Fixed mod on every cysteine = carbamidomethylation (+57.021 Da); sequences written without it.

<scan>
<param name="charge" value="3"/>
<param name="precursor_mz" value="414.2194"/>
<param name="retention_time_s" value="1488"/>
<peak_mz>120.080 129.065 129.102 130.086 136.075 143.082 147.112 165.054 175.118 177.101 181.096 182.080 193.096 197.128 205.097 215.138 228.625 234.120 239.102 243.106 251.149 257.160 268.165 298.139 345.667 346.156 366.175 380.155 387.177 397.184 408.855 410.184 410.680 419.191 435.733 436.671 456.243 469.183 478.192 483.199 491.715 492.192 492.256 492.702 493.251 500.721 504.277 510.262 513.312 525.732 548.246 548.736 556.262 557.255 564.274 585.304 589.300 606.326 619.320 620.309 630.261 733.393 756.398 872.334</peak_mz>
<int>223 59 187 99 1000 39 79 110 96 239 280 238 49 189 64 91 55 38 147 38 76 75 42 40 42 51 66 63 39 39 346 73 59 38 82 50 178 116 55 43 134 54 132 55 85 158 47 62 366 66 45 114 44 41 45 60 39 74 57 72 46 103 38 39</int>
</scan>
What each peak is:
175.118 y1 +R
492.256 y4 +PGY
620.309 y5 +Q
733.393 y6 +L
435.733 y7^2 +H
585.304 y10^2 +ADL
143.082 b2 +AA
366.175 internal DLH
136.075 imm(Y)
Proposed sequence: AADLHLQPGYR
Conf.: 99%
Other candidates: none in contention
Modifications: none; Molecular formula: C55H85N17O16; Precursor error: +0.3 ppm; Matched intensity: 24%; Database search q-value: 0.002; Organism: Caenorhabditis elegans; Precursor neutral mass: 1239.636 Da; Residues the ladder does not order: D3-L4, P8-Y10

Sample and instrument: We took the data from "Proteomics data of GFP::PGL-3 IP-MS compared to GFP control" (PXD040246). The specimen is from Caenorhabditis elegans. Conditions of this sample: material: embryos; treatment: heat stress (26 °C); extract: GFP-Trap immunoprecipitation. Protein digestion was performed with trypsin. The instrument was Orbitrap Exploris 480, and the fragmentation method was HCD.